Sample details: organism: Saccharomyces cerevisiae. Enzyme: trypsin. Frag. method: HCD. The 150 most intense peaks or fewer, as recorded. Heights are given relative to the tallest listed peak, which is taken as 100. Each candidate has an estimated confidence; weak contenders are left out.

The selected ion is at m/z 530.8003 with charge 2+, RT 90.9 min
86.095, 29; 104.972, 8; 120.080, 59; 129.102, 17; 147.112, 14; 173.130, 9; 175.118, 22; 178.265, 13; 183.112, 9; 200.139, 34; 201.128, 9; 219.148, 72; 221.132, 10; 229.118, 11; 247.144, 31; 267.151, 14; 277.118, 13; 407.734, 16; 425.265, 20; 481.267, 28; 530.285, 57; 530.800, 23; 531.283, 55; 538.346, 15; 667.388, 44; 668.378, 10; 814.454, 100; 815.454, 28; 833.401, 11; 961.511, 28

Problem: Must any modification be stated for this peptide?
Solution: No reportable modification.

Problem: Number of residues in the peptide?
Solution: It has 8 residues.

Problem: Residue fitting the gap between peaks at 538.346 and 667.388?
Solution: The gap amounts to 129.042; the matching residue is glutamate (E) at residue mass 129.043.

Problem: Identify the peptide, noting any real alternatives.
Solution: VFFELLHR
Match probability: 99%

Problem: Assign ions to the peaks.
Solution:
- 175.118: y(1)+
- 425.265: y(3)+
- 538.346: y(4)+
- 667.388: y(5)+
- 814.454: y(6)+
- 407.734: y(6)++
- 961.511: y(7)+
- 481.267: y(7)++
- 247.144: b(2)+
- 219.148: a(2)+
- 530.800: parent++
- 277.118: int FE
- 86.095: imm L/I
- 120.080: imm F
- 815.454: y(6)+ 13C

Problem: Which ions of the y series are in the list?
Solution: y1, y3, y4, y5, y6 and y7.

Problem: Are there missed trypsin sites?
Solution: None present.

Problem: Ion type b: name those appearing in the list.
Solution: b2.

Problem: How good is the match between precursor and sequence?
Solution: Calculation gives m/z 530.8006, hence an error of -0.5 ppm.